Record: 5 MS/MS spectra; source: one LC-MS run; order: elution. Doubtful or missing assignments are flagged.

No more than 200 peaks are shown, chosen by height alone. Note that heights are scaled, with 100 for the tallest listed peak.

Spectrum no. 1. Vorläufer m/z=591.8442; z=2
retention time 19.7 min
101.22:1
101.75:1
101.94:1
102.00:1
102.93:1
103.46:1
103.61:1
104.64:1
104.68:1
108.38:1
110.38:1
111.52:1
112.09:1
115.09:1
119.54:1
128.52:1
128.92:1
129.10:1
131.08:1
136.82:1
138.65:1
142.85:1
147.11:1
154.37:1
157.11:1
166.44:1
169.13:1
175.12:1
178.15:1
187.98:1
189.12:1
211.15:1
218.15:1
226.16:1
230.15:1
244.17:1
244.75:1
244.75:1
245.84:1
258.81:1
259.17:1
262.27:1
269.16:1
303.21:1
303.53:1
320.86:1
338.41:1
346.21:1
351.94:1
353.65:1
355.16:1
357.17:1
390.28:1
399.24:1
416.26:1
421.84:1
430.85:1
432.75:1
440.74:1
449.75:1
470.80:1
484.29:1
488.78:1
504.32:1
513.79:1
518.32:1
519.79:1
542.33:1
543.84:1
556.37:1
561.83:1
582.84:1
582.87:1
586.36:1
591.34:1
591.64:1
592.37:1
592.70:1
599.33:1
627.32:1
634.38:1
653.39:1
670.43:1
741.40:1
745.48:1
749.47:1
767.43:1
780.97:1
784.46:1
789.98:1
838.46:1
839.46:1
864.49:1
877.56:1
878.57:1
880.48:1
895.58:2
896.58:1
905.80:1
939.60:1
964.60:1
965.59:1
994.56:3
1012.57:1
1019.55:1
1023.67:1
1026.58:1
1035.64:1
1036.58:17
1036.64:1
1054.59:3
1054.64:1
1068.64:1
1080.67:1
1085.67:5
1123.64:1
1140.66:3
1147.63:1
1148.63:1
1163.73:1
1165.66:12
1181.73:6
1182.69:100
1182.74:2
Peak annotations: 147.11 [y1 +K] | 303.21 [y2 +R] | 556.37 [y4 +PR] | 784.46 [y6 +NN] | 1026.58 [y8 +IE] | 513.79 [y8++] | 399.24 [b3 +RIE] | 627.32 [b5 +NN] | 880.48 [b7 +PR] | 440.74 [b7++] | 1036.58 [b8 +R] | 129.10 [y1-H2O] | 653.39 [y5-NH3] | 767.43 [y6-NH3] | 1019.55 [b8-NH3] | 599.33 [a5] | 582.84 [precursor-H2O++] | 1182.69 [precursor] | 112.09 [R-NH3 immonium]
Sequence: RIENNPRRK
Certainty: 60%
Other candidates: something unlisted (confidence 40%)

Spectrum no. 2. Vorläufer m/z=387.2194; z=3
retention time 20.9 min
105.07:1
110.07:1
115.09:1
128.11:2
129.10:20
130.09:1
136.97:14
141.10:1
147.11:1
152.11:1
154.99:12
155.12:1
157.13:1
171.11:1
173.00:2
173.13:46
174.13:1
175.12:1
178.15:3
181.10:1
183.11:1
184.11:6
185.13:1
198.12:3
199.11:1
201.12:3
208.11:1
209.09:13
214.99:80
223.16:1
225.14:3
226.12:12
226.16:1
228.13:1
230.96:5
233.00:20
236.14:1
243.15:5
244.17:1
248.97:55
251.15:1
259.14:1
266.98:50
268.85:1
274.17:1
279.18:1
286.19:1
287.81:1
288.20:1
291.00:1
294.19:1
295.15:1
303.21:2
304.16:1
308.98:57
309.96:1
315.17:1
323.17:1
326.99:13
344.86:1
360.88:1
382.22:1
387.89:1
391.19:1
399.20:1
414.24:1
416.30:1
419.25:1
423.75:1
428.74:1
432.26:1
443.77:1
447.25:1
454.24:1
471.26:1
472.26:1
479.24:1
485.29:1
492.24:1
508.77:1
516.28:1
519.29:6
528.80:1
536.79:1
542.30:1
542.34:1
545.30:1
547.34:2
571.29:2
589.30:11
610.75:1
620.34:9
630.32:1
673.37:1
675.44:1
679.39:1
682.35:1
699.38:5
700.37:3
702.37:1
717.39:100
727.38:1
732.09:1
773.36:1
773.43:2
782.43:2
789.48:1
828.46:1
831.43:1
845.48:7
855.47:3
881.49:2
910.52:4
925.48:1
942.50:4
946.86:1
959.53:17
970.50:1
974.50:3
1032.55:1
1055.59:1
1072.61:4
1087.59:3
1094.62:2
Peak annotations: 147.11 [y1 +K] | 303.21 [y2 +R] | 152.11 [y2++] | 432.26 [y3 +E] | 519.29 [y4 +S] | 620.34 [y5 +T] | 717.39 [y6 +P] | 845.48 [y7 +K] | 959.53 [y8 +N] | 1072.61 [y9 +I] | 201.12 [b2 +SI] | 315.17 [b3 +N] | 129.10 [y1-H2O] | 130.09 [y1-NH3] | 286.19 [y2-NH3] | 699.38 [y6-H2O] | 700.37 [y6-NH3] | 828.46 [y7-NH3] | 942.50 [y8-NH3] | 471.26 [y8-H2O++] | 1055.59 [y9-NH3] | 183.11 [b2-H2O] | 173.13 [a2] | 571.29 [internal-PTSER]
Sequence: SINKPTSERK
Certainty: 99%
Other candidates: -
Modified residues: none | Intensity explained: 35% | Organism: Homo sapiens | Order taken from the database: none

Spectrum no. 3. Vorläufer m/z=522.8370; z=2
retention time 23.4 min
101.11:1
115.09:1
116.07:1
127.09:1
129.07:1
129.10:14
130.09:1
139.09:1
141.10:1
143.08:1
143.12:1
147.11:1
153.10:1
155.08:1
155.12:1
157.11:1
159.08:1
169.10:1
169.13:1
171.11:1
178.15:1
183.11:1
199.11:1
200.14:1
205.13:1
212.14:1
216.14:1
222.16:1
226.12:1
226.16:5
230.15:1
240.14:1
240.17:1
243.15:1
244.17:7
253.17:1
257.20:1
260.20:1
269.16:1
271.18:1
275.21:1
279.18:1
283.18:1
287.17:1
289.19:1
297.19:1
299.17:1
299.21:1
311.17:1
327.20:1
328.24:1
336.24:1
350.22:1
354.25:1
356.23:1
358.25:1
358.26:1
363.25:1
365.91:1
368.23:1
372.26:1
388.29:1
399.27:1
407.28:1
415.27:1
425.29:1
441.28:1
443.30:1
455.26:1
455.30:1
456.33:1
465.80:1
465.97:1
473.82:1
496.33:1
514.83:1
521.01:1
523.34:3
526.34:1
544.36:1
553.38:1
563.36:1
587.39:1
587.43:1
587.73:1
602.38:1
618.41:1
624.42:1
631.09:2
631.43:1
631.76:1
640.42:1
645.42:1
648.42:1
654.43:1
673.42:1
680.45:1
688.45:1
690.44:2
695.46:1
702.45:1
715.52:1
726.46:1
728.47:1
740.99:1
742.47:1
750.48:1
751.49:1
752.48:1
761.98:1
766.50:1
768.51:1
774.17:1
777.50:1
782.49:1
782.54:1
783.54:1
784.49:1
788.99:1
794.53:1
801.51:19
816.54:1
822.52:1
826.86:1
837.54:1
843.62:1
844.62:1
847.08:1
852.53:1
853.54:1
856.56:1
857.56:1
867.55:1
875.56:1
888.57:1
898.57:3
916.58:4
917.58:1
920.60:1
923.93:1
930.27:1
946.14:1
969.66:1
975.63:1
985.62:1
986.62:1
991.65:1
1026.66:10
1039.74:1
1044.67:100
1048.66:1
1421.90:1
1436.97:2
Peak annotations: 147.11 [y1 +K] | 244.17 [y2 +P] | 372.26 [y3 +K] | 443.30 [y4 +A] | 888.57 [y8] | 602.38 [b5] | 673.42 [b6 +A] | 801.51 [b7 +K] | 898.57 [b8 +P] | 129.10 [y1-H2O] | 130.09 [y1-NH3] | 226.16 [y2-H2O] | 354.25 [y3-H2O] | 425.29 [y4-H2O] | 253.17 [b2-NH3] | 784.49 [b7-NH3] | 645.42 [a6] | 1044.67 [precursor] | 101.11 [K immonium]
Sequence: RLFGKAKPK
Certainty: 90%
Other candidates: -
Modified residues: none | Intensity explained: 73% | Organism: Homo sapiens | Order taken from the database: L2-K5

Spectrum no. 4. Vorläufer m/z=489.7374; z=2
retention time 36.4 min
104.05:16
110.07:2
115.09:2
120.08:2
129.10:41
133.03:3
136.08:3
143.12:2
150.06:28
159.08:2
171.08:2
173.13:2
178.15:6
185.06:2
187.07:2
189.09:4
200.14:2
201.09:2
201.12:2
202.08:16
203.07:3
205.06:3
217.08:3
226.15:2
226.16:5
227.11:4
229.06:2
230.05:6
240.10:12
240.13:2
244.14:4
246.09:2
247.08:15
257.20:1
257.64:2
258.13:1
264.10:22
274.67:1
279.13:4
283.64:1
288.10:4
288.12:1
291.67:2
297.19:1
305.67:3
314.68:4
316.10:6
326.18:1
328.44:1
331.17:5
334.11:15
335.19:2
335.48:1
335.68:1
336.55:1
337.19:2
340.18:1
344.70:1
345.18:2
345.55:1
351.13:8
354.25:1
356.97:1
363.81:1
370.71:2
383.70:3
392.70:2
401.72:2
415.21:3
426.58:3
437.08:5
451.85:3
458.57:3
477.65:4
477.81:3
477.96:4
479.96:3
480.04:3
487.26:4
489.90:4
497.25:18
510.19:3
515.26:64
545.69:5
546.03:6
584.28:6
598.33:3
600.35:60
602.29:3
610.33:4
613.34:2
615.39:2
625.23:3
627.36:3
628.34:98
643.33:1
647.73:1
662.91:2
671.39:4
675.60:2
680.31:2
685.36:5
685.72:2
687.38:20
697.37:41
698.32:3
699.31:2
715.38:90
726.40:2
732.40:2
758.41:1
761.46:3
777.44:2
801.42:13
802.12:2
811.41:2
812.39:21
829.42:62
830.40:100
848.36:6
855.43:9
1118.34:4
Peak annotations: 150.06 [y1 +M] | 264.10 [y2 +N] | 351.13 [y3 +S] | 244.14 [b2 +SR] | 331.17 [b3 +S] | 515.26 [b5 +PS] | 258.13 [b5++] | 628.34 [b6 +I] | 314.68 [b6++] | 715.38 [b7 +S] | 829.42 [b8 +N] | 415.21 [b8++] | 246.09 [y2-H2O] | 247.08 [y2-NH3] | 334.11 [y3-NH3] | 227.11 [b2-NH3] | 497.25 [b5-H2O] | 610.33 [b6-H2O] | 305.67 [b6-H2O++] | 697.37 [b7-H2O] | 811.41 [b8-H2O] | 812.39 [b8-NH3] | 487.26 [a5] | 600.35 [a6] | 687.38 [a7] | 801.42 [a8] | 173.13 [internal-SI-CO] | 201.12 [internal-SI] | 202.08 [internal-SN] | 104.05 [M immonium]
Sequence: SRSPSISNM
Certainty: 99%
Other candidates: -
Modified residues: none | Intensity explained: 62% | Organism: Homo sapiens | Order taken from the database: S1-R2, P4-S5

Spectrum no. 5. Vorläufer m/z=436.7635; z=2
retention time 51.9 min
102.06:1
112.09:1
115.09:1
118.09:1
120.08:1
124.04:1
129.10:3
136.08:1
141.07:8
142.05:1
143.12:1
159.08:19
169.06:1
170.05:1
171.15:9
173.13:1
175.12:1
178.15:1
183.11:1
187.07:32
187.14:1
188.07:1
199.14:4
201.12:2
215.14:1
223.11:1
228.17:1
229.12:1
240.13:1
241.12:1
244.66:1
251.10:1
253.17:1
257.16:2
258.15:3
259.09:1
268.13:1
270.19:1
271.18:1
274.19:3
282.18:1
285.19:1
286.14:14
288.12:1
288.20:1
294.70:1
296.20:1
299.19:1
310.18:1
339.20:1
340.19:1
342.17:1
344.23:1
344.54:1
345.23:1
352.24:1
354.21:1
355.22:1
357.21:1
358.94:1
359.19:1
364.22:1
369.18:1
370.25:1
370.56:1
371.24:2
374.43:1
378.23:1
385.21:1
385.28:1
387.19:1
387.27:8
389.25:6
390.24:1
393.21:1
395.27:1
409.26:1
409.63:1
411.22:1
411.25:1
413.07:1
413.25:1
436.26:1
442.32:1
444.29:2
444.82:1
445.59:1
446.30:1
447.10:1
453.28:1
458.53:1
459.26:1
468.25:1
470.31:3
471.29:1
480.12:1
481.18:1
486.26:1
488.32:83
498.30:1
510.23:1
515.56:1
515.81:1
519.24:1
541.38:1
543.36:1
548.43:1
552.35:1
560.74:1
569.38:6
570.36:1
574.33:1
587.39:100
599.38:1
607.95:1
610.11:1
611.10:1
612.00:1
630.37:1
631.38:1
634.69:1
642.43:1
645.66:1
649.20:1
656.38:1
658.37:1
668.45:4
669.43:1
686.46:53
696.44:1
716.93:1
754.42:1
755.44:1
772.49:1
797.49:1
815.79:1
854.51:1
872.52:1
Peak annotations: 118.09 [y1 +V] | 274.19 [y2 +R] | 387.27 [y3 +L] | 488.32 [y4 +T] | 244.66 [y4++] | 587.39 [y5 +V] | 686.46 [y6 +V] | 187.07 [b2 +GE] | 286.14 [b3 +V] | 385.21 [b4 +V] | 486.26 [b5 +T] | 755.44 [b7 +LR] | 378.23 [b7++] | 257.16 [y2-NH3] | 370.25 [y3-NH3] | 470.31 [y4-H2O] | 471.29 [y4-NH3] | 569.38 [y5-H2O] | 570.36 [y5-NH3] | 285.19 [y5-H2O++] | 668.45 [y6-H2O] | 669.43 [y6-NH3] | 797.49 [y7-H2O] | 169.06 [b2-H2O] | 268.13 [b3-H2O] | 468.25 [b5-H2O] | 159.08 [a2] | 258.15 [a3] | 357.21 [a4] | 872.52 [precursor] | 171.15 [internal-VV-CO] | 173.13 [internal-VT-CO] | 183.11 [internal-VT-H2O] | 187.14 [internal-TL-CO] | 199.14 [internal-VV] | 201.12 [internal-VT] | 215.14 [internal-TL] | 229.12 [internal-EV] | 270.19 [internal-LR] | 371.24 [internal-TLR] | 102.06 [E immonium] | 112.09 [R-NH3 immonium]
Sequence: GEVVTLRV
Certainty: 50%
Other candidates: GEVVTIRV (confidence 50%)
The sequence fits with Ile and with Leu.

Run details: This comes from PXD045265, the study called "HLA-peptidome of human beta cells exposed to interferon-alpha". Derived from Homo sapiens. Sample conditions: strain: ECN90 beta-cell line; material: pancreatic beta cells; treatment: interferon-alpha; fraction: even HPLC fractions pool. No protease digestion was performed before the peptides were measured. For these measurements the instrument was Q Exactive HF.